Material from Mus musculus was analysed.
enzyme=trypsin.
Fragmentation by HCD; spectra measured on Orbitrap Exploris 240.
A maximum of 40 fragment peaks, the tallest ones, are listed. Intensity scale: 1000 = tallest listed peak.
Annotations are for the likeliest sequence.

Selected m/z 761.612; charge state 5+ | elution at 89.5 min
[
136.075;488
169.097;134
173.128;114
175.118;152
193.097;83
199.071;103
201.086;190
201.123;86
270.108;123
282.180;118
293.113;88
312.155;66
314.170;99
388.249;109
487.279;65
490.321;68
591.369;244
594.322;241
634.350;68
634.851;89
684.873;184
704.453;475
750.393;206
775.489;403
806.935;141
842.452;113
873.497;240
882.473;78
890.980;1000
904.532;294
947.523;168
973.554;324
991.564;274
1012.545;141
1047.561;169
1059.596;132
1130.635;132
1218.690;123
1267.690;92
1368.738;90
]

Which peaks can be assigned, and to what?
175.118 y1; 873.497 y5; 1059.596 y7; 1130.635 y8; 1267.690 y9; 634.350 y9²⁺; 1368.738 y10; 684.873 y10²⁺; 750.393 y11²⁺; 806.935 y12²⁺; 842.452 y13²⁺; 890.980 y14²⁺; 594.322 y14³⁺; 947.523 y15²⁺; 1047.561 y17²⁺; 490.321 b2; 591.369 b3; 704.453 b4; 775.489 b5; 904.532 b6; 991.564 b7; 1218.690 b10; 882.473 y14-NH3²⁺; 973.554 b7-H2O; 169.097 internal PA; 173.128 internal SL-CO; 201.086 internal AE; 201.123 internal SL; 282.180 internal LPA; 293.113 internal YE; 314.170 internal LAE; 136.075 Imm-Y; 634.851 y9²⁺ M+1

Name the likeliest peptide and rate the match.
[TMT6plex]-LFTLAESLGGYESLAELPAIMTHASVPEK[TMT6plex]DR (0.99)